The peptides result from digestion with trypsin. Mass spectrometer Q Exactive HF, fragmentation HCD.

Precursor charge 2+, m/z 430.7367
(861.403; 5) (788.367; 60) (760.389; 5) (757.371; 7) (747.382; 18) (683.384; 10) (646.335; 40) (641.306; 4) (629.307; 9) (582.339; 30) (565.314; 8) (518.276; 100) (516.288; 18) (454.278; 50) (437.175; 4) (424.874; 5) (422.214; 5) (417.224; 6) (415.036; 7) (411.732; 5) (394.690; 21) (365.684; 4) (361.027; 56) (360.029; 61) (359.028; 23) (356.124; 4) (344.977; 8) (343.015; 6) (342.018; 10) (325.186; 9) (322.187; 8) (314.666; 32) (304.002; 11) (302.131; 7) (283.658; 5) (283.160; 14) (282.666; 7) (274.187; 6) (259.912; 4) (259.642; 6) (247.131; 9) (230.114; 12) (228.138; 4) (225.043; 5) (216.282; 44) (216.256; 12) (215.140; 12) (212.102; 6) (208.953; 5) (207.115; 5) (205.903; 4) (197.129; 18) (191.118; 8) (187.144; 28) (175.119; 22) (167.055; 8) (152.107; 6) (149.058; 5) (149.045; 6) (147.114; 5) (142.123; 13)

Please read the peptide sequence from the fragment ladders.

The precursor ion (m/z 430.7367, charge 2+) has a neutral mass of 859.459 Da.

y series read C-terminus first; origin at water plus a proton (19.018):
y1 175.119: +156.101 = R
y2 274.187: +99.068 = V
y4 518.276: +244.089 = possibly D + E, or M(+15.99) + P
y5 646.335: +128.059 = Q
y6 747.382: +101.047 = T
Gap between the last y ion and the whole peptide (MH+): 113.08 = L/I

What the steps support is LTQ{244.089}VR; they leave the rest open. L is written for L/I.

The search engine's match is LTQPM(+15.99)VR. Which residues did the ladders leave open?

PM(+15.99) weighs 244.088, for the gap of 244.089.
Its calculated mass is 859.459 Da, and the precursor gives 859.459.

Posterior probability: 98%
Ions assigned: 175.119: y1, 187.144: a2, 197.129: b2-H2O, 215.140: b2, 259.642: y4²⁺, 274.187: y2, 325.186: b3-H2O, 365.684: y6-NH3²⁺, 454.278: y4-CH4SO, 518.276: y4, 582.339: y5-CH4SO, 629.307: y5-NH3, 646.335: y5, 683.384: y6-CH4SO, 747.382: y6